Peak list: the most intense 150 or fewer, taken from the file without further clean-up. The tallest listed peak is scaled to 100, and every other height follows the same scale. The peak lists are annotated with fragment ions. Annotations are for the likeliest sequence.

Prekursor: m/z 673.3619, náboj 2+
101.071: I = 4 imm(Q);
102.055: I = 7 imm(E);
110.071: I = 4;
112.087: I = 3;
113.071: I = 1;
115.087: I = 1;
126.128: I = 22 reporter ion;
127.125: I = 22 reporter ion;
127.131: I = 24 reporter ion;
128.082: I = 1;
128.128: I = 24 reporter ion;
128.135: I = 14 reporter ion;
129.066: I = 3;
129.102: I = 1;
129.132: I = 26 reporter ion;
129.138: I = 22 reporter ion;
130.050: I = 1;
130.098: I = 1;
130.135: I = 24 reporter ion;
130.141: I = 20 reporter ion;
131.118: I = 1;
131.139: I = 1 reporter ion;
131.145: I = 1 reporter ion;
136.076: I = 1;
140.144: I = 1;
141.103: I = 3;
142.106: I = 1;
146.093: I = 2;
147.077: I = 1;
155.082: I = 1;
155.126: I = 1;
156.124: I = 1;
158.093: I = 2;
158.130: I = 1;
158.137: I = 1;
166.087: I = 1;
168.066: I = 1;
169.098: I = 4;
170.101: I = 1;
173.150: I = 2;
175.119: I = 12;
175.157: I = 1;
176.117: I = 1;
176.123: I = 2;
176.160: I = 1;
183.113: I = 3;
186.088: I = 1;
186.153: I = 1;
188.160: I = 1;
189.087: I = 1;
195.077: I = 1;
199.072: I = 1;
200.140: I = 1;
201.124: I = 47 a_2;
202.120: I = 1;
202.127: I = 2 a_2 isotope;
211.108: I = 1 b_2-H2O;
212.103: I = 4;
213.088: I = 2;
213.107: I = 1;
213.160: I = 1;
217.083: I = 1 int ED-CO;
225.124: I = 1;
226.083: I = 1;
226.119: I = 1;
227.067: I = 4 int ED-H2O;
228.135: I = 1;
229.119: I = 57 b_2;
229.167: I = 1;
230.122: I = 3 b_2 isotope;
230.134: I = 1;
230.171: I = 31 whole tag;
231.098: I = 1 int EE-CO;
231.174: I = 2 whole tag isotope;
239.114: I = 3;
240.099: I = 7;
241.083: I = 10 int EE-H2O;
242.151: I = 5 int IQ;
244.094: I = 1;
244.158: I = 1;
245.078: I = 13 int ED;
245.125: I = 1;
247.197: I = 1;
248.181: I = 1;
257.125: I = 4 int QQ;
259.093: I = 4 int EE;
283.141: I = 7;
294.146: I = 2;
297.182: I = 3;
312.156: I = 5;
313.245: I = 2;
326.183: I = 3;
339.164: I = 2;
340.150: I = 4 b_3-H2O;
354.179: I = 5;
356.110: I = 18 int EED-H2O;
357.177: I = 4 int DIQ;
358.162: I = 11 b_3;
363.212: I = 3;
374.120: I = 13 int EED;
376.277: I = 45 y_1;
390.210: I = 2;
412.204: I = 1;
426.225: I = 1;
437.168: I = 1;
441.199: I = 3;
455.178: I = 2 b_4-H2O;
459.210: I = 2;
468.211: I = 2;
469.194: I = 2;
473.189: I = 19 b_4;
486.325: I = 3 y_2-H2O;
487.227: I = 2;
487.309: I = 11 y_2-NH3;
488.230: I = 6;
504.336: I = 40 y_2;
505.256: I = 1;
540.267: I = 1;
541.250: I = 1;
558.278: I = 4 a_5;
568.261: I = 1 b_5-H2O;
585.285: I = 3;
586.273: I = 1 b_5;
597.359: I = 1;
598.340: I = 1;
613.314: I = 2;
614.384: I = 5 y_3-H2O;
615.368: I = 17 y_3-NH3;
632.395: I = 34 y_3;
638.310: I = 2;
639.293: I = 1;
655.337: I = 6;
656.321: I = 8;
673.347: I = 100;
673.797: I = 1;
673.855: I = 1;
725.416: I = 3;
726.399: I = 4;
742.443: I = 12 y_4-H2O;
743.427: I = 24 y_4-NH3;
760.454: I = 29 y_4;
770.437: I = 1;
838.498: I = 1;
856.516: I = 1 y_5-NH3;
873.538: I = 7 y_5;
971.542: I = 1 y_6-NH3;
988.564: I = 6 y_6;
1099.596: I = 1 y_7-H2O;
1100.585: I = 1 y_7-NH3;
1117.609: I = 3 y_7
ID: VEEDIQQQK[TMT6plex] (very high)
Formula: C54[13C]4H97N14[15N]O21
Calculated monoisotopic mass: 1344.7088 Da
Precursor mass error: +0.3 ppm
Intensity explained: 72%
Bond coverage: 7 of 8
Source protein: Desmoplakin (DSP, P15924)
Location: 1426-1434
Taxon: Homo sapiens
Order not shown by the fragments: V1-E2

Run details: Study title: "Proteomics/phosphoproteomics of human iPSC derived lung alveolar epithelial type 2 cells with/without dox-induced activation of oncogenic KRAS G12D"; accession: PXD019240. Sample origin: Homo sapiens. Sample conditions: strain: iPSC line with NKX2-1 GFP and SFTPC tdTomato reporters; material: iPSC-derived alveolar epithelial type 2 cells; genotype: doxycycline-inducible KRAS G12D in AAVS1; extract: whole proteome; tmt mix: doxycycline vs vehicle. Enzyme used for proteolysis: trypsin. Recorded on Q Exactive HF-X. Fragments with a clear isotope pattern were recalculated as singly charged ions.